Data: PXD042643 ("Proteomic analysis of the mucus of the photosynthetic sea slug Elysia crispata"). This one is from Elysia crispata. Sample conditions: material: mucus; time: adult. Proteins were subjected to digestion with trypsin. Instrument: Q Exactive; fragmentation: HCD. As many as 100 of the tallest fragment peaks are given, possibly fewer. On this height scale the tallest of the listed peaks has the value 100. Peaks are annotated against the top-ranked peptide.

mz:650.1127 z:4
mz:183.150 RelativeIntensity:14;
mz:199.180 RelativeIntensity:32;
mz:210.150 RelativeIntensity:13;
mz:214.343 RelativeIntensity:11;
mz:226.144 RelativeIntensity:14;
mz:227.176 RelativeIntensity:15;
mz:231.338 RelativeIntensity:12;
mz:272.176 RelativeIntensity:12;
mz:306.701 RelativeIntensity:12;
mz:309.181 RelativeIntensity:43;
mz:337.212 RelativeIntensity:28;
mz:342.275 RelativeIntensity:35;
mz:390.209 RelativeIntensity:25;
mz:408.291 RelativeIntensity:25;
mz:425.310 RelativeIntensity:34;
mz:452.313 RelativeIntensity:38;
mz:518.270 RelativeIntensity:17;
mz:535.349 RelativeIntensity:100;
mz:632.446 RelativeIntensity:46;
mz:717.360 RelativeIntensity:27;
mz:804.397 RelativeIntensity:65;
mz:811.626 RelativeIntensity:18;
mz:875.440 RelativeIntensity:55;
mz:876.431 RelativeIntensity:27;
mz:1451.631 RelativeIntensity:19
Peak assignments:
390.209  y4
518.270  y5
717.360  y7
804.397  y8
875.440  y9
227.176  b2
199.180  a2
Proposed peptide: IIDPFTIKPIDAATIIASAQQTGGR (confidence 0.90)
Chemical formula: C116H193N31O36 | Error: -0.3 ppm | Share of listed intensity explained: 32% | Precursor neutral mass: 2596.422 Da | Order not fixed by the main ion series: D3-I16, A19-Q20, T22-R25